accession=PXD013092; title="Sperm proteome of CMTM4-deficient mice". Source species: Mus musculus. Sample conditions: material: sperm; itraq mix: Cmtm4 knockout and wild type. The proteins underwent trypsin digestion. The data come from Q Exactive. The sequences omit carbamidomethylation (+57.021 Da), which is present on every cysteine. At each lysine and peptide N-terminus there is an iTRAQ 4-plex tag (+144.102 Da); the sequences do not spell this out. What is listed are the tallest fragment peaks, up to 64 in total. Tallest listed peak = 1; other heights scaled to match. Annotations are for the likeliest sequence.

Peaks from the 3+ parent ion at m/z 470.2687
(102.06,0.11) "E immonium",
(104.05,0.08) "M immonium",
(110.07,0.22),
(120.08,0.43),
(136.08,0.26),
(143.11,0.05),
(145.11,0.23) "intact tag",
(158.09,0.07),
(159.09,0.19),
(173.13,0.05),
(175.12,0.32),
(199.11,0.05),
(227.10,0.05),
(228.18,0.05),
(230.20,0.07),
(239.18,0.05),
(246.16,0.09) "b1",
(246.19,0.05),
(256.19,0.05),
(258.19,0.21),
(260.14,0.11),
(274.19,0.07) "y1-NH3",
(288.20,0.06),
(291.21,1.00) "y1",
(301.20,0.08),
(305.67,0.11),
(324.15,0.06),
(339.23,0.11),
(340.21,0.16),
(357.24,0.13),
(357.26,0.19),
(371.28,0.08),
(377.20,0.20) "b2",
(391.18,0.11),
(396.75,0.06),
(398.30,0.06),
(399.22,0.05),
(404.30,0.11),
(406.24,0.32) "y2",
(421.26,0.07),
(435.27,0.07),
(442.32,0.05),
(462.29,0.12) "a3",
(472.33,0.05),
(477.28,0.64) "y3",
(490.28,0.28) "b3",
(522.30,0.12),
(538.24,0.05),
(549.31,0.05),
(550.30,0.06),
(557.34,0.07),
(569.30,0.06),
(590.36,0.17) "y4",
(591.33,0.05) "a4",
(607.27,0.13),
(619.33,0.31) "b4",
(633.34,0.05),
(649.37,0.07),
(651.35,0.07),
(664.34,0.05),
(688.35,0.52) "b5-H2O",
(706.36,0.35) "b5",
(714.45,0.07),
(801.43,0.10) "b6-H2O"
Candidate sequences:
1. TMLESLIADK (0.99)
Modifications: only the fixed ones | Chemical formula: C56[13C]6H109N13[15N]2O19S | Calculated monoisotopic mass: 1407.7887 Da | Mass error: -3.1 ppm | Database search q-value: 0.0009 | Stretches of unproven order: none